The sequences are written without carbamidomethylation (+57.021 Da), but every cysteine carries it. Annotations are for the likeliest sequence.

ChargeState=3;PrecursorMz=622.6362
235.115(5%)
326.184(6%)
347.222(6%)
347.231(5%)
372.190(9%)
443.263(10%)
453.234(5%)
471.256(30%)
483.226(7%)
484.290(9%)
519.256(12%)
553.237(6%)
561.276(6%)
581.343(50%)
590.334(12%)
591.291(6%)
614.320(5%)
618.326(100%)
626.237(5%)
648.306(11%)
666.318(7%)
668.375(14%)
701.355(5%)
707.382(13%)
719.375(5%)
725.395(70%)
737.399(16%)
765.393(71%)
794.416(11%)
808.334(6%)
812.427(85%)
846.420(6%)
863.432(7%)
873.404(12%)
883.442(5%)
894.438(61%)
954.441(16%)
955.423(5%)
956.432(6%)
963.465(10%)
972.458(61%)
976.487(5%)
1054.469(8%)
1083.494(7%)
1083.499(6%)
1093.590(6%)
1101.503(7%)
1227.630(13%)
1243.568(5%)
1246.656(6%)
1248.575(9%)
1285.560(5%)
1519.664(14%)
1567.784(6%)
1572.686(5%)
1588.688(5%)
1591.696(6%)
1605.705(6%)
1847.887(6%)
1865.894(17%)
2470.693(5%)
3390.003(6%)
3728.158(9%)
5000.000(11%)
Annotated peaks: 347.231 (y3), 372.190 (b4), 443.263 (a5), 471.256 (b5), 484.290 (y4), 581.343 (y5), 590.334 (a6), 618.326 (b6), 668.375 (y6), 707.382 (y7-H2O), 725.395 (y7), 737.399 (a7), 765.393 (b7), 794.416 (y8-H2O), 812.427 (y8), 894.438 (b8), 954.441 (y9-H2O), 972.458 (y9), 1054.469 (b9), 1083.494 (y10-H2O), 1101.503 (y10), 1248.575 (y11), 1285.560 (b12), 1519.664 (b14), 1588.688 (b15-H2O), 1865.894 (precursor)
Match: KGADVFFECSGSPHSIK, very high
Modified residues: only the fixed ones | Formula: C82H124N22O26S | Backbone bonds with an ion: 11 of 16 | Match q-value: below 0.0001 | Precursor neutral mass: 1864.887 Da | Order not shown by the fragments: K1-D4, S15-K17

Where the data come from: organism=Adineta vaga. Conditions of this sample: material: whole animal soluble protein extract. Digested with trypsin. Instrument | timsTOF Pro.